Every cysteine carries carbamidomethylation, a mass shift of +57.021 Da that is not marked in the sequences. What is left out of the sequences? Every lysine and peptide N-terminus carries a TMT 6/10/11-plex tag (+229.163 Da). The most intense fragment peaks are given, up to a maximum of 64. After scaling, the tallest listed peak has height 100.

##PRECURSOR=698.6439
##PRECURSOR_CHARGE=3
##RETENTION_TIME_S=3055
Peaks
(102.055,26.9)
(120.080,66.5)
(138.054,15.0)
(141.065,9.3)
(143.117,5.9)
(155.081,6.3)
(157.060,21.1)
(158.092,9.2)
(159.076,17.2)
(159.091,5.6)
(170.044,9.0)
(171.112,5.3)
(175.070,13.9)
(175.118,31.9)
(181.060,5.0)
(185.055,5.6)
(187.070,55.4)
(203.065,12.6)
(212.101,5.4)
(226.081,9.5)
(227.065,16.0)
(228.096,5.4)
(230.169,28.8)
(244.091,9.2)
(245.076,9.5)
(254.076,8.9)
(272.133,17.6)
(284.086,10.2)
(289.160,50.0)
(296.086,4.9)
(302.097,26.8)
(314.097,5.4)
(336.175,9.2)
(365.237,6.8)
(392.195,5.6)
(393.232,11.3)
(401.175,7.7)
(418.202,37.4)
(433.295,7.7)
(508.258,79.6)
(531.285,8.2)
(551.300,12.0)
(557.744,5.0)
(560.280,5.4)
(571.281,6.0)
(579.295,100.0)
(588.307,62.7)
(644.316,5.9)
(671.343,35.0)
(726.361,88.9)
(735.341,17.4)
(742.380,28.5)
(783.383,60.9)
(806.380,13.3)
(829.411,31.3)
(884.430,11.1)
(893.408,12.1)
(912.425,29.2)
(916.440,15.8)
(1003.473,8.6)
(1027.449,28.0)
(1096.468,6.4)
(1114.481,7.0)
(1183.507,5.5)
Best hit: YDAFGEDSSSAM(+15.99)GIENR [0.99]
Modifications: oxidation on M12 | Elemental formula: C84[13C]4H133N22[15N]O34S | Calculated monoisotopic mass: 2092.9211 Da | Matched intensity: 92% | Bond coverage: 16 of 16 | Protein match: Nucleolar protein 58 (Nop58, Q6DFW4) | Residues: 372-388 | Protein's organism: Mus musculus | Residues whose order the peaks leave open: none
Fragment annotation:
* 102.055 = imm. E
* 120.080 = imm. F
* 141.065 = internal-SA-H2O
* 143.117 = internal-GI-CO
* 157.060 = internal-SS-H2O
* 158.092 = y1-NH3
* 159.076 = internal-SA
* 171.112 = internal-GI
* 175.070 = internal-SS
* 175.118 = y1
* 185.055 = internal-DS-H2O
* 187.070 = internal-DA
* 203.065 = internal-DS
* 226.081 = internal-EN-H2O
* 227.065 = internal-ED-H2O
* 230.169 = intact tag
* 244.091 = internal-EN
* 245.076 = internal-ED
* 272.133 = y2-NH3
* 284.086 = internal-GED-H2O
* 289.160 = y2
* 302.097 = internal-GED
* 365.237 = a1
* 393.232 = b1
* 401.175 = y3-NH3
* 418.202 = y3
* 508.258 = b2
* 531.285 = y4
* 551.300 = a3
* 571.281 = y5-NH3
* 579.295 = b3
* 588.307 = y5
* 671.343 = y6-CH4SO
* 726.361 = b4
* 735.341 = y6
* 742.380 = y7-CH4SO
* 783.383 = b5
* 806.380 = y7
* 829.411 = y8-CH4SO
* 884.430 = a6
* 893.408 = y8
* 912.425 = b6
* 916.440 = y9-CH4SO
* 1003.473 = y10-CH4SO
* 1027.449 = b7
* 1096.468 = b8-H2O
* 1114.481 = b8
* 1183.507 = b9-H2O

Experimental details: organism=Mus musculus. Streptavidin pull-down of p110δ-AviTag or control from lysates; in-gel trypsin digestion; TMT10plex labelling; high-pH reversed-phase fractionation; nLC-MS/MS on Q Exactive Plus with HCD. Sample details: material: CD4+ T cell blasts; extract: streptavidin affinity purification; mixed: p110δ-AviTag vs control pull-down, unstimulated vs TCR-stimulated. enzyme=trypsin. Instrument used: Q Exactive Plus. Fragmentation used: HCD.